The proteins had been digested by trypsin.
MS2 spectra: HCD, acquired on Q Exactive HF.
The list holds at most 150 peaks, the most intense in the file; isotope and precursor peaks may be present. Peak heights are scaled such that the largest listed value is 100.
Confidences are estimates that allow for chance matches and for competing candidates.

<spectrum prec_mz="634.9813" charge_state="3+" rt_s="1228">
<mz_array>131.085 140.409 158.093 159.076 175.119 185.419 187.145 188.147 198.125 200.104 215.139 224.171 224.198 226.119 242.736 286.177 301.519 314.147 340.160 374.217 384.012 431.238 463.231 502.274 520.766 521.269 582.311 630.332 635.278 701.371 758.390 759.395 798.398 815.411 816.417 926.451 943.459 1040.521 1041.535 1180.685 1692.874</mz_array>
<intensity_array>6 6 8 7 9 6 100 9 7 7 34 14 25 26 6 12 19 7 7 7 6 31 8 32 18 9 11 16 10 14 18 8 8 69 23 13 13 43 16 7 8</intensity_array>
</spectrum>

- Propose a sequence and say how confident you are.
  TLASSTSQSPQGGAQAGAGAR
Match probability: 99%

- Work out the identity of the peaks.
  158.09 y1-NH3, 159.08 int. AS, 175.12 y1, 187.15 a2, 188.15 a2 isotope, 198.13 int. PQ-CO, 200.10 int. AQ, 215.14 b2, 226.12 int. PQ, 286.18 b3, 314.15 int. QGGA, 340.16 int. PQGG, 374.22 y4, 431.24 y5, 502.27 y6, 520.77 y12++, 521.27 y12++ isotope, 630.33 y7, 701.37 y8, 758.39 y9, 759.40 y9 isotope, 815.41 y10, 816.42 y10 isotope, 926.45 y11-NH3, 1040.52 y12